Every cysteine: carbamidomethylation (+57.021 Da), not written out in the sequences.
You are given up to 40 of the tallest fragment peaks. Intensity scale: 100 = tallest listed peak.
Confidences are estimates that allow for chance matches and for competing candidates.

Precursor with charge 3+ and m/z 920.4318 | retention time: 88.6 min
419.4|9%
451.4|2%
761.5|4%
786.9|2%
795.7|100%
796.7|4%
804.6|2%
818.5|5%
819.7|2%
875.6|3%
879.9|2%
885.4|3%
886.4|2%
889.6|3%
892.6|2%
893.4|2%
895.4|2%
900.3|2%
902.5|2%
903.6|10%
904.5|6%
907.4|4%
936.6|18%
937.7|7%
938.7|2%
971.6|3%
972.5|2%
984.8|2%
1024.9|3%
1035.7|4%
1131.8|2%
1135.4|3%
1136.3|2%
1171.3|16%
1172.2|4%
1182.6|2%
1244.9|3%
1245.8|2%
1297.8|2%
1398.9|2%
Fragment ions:
419.4 y3 +FPR
761.5 y7
818.5 y8 +G
889.6 y9 +A
971.6 b18++
1171.3 b23++
1244.9 b24++ +F
1182.6 b11-NH3
819.7 y8 iso1
Sequence: LFYVGDGANDFCPMGLLAGGDVAFPR
How sure: 0.60
Measured neutral mass: 2758.274 Da

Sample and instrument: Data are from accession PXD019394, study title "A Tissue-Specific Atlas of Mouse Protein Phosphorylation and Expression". The origin of the sample is Mus musculus. The sample: run type: fraction series; material: brain; extract: whole proteome, in-gel tryptic digest; fraction: 10. Digested with trypsin. Precursors were fragmented using CID; instrument: LTQ Orbitrap. Fragments were measured at unit resolution, so match them within 0.5 m/z.